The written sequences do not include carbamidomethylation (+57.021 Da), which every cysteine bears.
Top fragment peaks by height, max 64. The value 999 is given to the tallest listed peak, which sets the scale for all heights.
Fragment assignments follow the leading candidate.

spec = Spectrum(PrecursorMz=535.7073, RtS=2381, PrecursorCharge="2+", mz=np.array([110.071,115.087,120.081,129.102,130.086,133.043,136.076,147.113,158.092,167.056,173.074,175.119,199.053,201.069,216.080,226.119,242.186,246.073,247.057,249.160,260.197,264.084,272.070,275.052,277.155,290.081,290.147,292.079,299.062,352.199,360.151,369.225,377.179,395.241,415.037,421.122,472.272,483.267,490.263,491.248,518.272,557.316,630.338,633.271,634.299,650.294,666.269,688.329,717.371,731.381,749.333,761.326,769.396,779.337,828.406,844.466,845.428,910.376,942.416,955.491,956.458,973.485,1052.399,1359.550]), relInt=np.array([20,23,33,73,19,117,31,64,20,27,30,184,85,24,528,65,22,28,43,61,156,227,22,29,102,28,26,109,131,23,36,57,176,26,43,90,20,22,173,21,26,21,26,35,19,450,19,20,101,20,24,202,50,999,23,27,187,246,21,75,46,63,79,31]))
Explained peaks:
175.119  y1
290.147  y2
377.179  y3
490.263  y4
650.294  y5
779.337  y6
910.376  y7
292.079  b2
421.122  b3
158.092  y1-NH3
360.151  y3-NH3
633.271  y5-NH3
761.326  y6-H2O
133.043  a1
264.084  a2
272.070  int EC-H2O
290.081  int EC
Matches:
1. CMECLSDR | secure
Modified residues: only the fixed ones; Mass error: +0.9 ppm; Backbone bonds with an ion: 7 of 7; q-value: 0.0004; Peptide ends: one end was not made by the enzyme; Residues whose order the peaks leave open: none

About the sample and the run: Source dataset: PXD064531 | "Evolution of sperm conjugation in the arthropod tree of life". The sample was digested using trypsin. The instrument used was Orbitrap Fusion Lumos.